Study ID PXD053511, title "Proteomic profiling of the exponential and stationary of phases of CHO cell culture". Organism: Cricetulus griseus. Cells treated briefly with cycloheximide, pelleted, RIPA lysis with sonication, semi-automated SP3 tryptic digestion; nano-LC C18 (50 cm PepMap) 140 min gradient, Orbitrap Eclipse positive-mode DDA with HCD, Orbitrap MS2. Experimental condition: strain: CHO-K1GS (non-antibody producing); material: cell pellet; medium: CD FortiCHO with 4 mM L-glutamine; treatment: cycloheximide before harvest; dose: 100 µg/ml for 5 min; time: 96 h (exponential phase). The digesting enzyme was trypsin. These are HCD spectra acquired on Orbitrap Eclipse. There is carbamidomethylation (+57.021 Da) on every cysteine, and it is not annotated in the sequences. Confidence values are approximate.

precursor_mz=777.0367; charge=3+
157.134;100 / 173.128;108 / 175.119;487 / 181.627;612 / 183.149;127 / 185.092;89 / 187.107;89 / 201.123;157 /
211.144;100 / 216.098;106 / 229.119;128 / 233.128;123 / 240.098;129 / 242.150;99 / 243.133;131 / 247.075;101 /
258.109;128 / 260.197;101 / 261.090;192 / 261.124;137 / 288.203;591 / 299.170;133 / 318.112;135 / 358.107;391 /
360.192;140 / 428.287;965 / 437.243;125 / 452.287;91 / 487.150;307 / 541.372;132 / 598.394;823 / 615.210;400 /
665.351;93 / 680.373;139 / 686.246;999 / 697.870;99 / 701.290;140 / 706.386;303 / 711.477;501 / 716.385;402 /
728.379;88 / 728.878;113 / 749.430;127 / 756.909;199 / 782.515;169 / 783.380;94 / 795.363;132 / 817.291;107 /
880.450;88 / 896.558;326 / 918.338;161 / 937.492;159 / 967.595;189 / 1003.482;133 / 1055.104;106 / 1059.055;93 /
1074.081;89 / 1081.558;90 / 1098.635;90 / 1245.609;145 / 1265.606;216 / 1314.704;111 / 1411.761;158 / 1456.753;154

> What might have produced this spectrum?
[-17.0265]-QDMEQAMTPSEMANALGLPALK - 99%

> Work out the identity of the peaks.
183.149 (int LP-CO), 185.092 (int PS), 211.144 (int LP), 240.098 (int EQ-H2O), 242.150 (int ALG), 247.075 (int DM), 258.109 (int EQ), 260.197 (y2), 261.090 (int ME), 299.170 (int NAL), 358.107 (b3), 428.287 (y4), 487.150 (b4), 541.372 (y5), 598.394 (y6), 615.210 (b5), 686.246 (b6), 697.870 (y14-NH3++), 706.386 (y14++), 711.477 (y7), 756.909 (y15++), 782.515 (y8), 817.291 (b7), 896.558 (y9), 918.338 (b8), 967.595 (y10), 1098.635 (y11), 1314.704 (y13), 1411.761 (y14)

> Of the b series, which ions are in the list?
b3, b4, b5, b6, b7 and b8.

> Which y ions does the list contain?
y2, y4, y5, y6, y7, y8, y9, y10, y11, y13, y14 and y15.

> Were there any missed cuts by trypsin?
Missed sites: 0.

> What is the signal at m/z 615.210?
m/z 615.210 is due to b5, that is, the first 5 residues (QDMEQ), charge 1+.